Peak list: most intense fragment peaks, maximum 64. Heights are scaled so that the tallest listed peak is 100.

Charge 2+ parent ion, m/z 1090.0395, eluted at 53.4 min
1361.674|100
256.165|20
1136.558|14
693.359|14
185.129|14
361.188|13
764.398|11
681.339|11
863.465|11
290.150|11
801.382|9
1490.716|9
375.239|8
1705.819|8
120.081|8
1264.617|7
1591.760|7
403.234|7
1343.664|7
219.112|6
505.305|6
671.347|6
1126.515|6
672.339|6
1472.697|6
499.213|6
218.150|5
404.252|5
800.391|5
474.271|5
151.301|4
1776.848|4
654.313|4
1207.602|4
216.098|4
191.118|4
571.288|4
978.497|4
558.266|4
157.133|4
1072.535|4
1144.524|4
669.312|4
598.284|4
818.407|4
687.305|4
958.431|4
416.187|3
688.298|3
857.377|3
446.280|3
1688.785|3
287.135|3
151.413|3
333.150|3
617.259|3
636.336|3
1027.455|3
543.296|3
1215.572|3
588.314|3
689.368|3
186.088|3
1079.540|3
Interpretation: unidentified
Observed mass: 2178.064 Da

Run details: Recorded for this sample: organism: Metallosphaera javensis; material: whole cells; treatment: none (host monoculture). Protease for the digest: trypsin. Recorded with HCD fragmentation (instrument: Orbitrap Exploris 480).